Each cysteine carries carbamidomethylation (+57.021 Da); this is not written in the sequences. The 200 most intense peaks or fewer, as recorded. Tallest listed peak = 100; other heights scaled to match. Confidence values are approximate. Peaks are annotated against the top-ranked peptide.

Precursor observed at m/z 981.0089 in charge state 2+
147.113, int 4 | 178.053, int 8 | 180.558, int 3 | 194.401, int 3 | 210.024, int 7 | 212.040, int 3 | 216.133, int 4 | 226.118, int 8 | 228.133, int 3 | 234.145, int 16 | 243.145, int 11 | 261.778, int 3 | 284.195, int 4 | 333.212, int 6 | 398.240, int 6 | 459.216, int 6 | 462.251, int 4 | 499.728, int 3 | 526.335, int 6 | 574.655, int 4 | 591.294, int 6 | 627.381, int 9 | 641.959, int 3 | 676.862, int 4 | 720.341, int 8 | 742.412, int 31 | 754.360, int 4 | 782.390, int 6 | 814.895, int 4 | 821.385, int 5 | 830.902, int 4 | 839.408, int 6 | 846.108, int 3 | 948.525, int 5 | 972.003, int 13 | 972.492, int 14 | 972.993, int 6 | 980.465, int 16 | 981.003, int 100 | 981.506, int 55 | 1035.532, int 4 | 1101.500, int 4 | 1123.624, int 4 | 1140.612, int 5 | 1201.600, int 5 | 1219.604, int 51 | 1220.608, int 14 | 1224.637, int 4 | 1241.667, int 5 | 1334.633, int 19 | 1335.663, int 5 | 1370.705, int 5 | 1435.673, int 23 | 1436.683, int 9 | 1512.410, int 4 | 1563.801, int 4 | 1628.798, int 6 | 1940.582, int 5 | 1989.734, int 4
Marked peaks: 147.11 is y1; 216.13 is y2-18; 228.13 is IN internal; 234.15 is y2; 243.15 is NK internal; 284.20 is b3; 333.21 is y3; 398.24 is b4; 459.22 is NKTD internal; 462.25 is y4; 526.34 is b5; 591.29 is y5; 627.38 is b6; 676.86 is b13-18^2+; 720.34 is y6; 742.41 is b7; 782.39 is y14^2+; 814.90 is b15^2+; 821.39 is y7; 830.90 is y15-17^2+; 839.41 is y15^2+; 972.00 is prec-18^2+; 972.49 is prec-17^2+; 972.99 is prec-17^2+ M+1; 981.00 is prec^2+; 981.51 is prec^2+ M+1; 1035.53 is y9; 1140.61 is b11; 1201.60 is y11-18; 1219.60 is y11; 1220.61 is y11 M+1; 1224.64 is b12-17; 1241.67 is b12; 1334.63 is y12; 1370.71 is b13; 1435.67 is y13; 1436.68 is y13 M+1; 1563.80 is y14; 1628.80 is b15
Best candidate: LGINKTDPSTLTEEEVSK
Estimated probability: 0.99
Chemical formula: C83H141N21O33
Calculated monoisotopic mass: 1960.0001 Da
Share of listed intensity explained: 83%
Protein match: Monofunctional C1-tetrahydrofolate synthase, mitochondrial (MTHFD1L, Q6UB35)
Position in protein: 543-560
Stretches of unproven order: L1-I3, P8-S9, T10-L11

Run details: Organisms in this study: Homo sapiens and Mus musculus. The proteins underwent trypsin digestion. Which instrument? Q Exactive.